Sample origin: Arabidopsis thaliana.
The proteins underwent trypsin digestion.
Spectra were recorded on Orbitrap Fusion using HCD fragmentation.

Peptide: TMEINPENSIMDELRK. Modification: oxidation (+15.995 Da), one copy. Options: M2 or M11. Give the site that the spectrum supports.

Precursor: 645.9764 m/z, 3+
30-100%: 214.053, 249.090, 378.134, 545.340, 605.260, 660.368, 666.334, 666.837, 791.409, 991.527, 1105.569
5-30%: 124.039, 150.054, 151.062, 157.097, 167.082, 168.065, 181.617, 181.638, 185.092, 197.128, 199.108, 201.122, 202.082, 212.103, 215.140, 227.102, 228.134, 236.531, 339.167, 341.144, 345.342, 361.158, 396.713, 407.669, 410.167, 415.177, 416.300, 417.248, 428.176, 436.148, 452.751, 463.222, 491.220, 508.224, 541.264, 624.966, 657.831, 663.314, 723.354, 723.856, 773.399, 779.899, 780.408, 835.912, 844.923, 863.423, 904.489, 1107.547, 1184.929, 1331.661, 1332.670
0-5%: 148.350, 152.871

TM[Oxidation]EINPENSIMDELRK, with M2 as the site. The ions b2 at 249.090, y11 2+ at 666.334 and y6 at 791.409 fit M2 and not M11.

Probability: 99%
Peaks accounted for:
416.30  y3
545.34  y4
660.37  y5
791.41  y6
904.49  y7
452.75  y7 2+
991.53  y8
1105.57  y9
1331.66  y11
666.33  y11 2+
723.35  y12 2+
779.90  y13 2+
249.09  b2
378.13  b3
491.22  b4
605.26  b5
773.40  y6-H2O
657.83  y11-NH3 2+
835.91  y14-NH3 2+
185.09  b2-CH4SO
541.26  b5-CH4SO
463.22  a4
199.11  internal PE-CO
201.12  internal SI
202.08  internal NS
212.10  internal NP
227.10  internal PE
228.13  internal IN
341.14  internal NPE
428.18  internal PENS
666.84  y11 2+ iso1
723.86  y12 2+ iso1
780.41  y13 2+ iso1
1332.67  y11 iso1